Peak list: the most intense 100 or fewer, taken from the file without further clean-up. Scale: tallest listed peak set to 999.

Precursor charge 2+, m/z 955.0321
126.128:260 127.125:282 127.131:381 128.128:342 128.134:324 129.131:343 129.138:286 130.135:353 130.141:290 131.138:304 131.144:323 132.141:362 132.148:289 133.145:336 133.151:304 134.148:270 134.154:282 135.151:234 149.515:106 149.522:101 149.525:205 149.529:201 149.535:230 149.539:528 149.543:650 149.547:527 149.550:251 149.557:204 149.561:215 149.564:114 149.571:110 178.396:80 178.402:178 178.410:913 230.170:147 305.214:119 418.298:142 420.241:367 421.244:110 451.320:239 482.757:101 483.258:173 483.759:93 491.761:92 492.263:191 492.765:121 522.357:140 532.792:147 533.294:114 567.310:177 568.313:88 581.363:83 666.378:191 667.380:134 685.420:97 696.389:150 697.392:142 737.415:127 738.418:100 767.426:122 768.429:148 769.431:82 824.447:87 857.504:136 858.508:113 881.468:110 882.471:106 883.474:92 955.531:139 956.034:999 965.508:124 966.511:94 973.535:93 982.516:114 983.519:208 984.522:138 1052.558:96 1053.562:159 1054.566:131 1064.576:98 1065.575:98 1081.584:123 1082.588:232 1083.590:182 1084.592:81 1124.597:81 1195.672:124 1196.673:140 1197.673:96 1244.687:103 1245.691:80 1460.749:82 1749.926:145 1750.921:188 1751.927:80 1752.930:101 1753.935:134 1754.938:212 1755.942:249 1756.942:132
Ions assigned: [(126.128, "reporter"), (127.125, "reporter"), (127.131, "reporter"), (128.128, "reporter"), (128.134, "reporter"), (129.131, "reporter"), (129.138, "reporter"), (130.135, "reporter"), (130.141, "reporter"), (131.138, "reporter"), (131.144, "reporter"), (132.141, "reporter"), (132.148, "reporter"), (133.145, "reporter"), (133.151, "reporter"), (134.148, "reporter"), (134.154, "reporter"), (135.151, "reporter"), (305.214, "cleaved tag"), (420.241, "b1"), (421.244, "b1 iso1"), (451.320, "y1"), (522.357, "y2"), (567.310, "b2"), (568.313, "b2 iso1"), (666.378, "b3"), (667.380, "b3 iso1"), (685.420, "y3"), (737.415, "b4"), (738.418, "b4 iso1"), (824.447, "b5"), (857.504, "y5"), (858.508, "y5 iso1"), (1052.558, "b7")]
First choice: [+304.2071]-DFVASIDATYAK[+304.2071]
ID confidence: fairly high, 90%
Mods: a TMTpro tag on the N-terminus and a TMTpro tag on K12
Theoretical neutral mass: 1908.0490 Da
Share of listed intensity explained: 40%
Protein: DNA replication licensing factor MCM3 (MCM3, P25205)
Order not shown by the fragments: I6-D7, A8-T9

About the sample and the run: Taxon: Homo sapiens. Enzyme: trypsin. Instrument: Orbitrap Fusion Lumos (fragmentation by HCD).